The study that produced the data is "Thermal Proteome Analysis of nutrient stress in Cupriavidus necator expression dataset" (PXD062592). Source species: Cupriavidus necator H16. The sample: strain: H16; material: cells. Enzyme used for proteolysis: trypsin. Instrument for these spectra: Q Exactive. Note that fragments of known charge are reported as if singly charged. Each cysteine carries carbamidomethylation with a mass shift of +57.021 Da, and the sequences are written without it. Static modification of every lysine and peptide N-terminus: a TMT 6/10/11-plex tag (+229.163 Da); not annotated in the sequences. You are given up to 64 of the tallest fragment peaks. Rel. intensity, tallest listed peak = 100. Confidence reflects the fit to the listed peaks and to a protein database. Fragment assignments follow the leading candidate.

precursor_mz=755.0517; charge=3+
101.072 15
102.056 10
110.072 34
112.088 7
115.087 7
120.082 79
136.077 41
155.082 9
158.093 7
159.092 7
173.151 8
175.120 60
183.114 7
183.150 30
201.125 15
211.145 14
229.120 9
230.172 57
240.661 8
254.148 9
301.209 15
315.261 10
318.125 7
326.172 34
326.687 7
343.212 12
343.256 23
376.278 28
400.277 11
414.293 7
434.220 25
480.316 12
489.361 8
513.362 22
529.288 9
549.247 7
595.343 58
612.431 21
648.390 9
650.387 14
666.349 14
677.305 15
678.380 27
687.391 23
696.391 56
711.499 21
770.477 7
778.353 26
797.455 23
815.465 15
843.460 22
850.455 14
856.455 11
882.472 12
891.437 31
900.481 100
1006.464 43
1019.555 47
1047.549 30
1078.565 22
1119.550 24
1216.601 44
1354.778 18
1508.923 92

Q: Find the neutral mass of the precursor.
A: With 1.00728 as the proton mass, (m/z − 1.00728) × 3 = 2262.133 Da.

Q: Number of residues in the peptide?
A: It contains 17 residues.

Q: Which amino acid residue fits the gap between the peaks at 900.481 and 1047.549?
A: Spacing 147.068 -> phenylalanine (F), residue mass 147.068.

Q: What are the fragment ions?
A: y1 at 175.120, y3 at 434.220, y4 at 549.247, y5 at 677.305, y6 at 778.353, y7 at 891.437, y8 at 1006.464, y9 at 1119.550, y10 at 1216.601, b1 at 343.256, b2 at 480.316, b2^2+ at 240.661, b3 at 595.343, b4 at 696.391, b5 at 843.460, b6 at 900.481, b7 at 1047.549, y1-17 at 158.093, y2-17 at 318.125, b4-18 at 678.380, b6-18 at 882.472, a1 at 315.261, a5 at 815.465, a7 at 1019.555, int(PL-28) at 183.150, int(LD-28) at 201.125, int(PL) at 211.145, int(LD) at 229.120, int(PLD) at 326.172, imm Q at 101.072, imm H at 110.072, imm R-17 at 112.088, imm F at 120.082, tag ion at 230.172

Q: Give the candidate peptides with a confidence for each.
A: LHDTFGFPLDLTQDVCR (0.99)

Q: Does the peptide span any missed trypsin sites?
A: None.

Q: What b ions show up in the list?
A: b1, b2, b3, b4, b5, b6 and b7.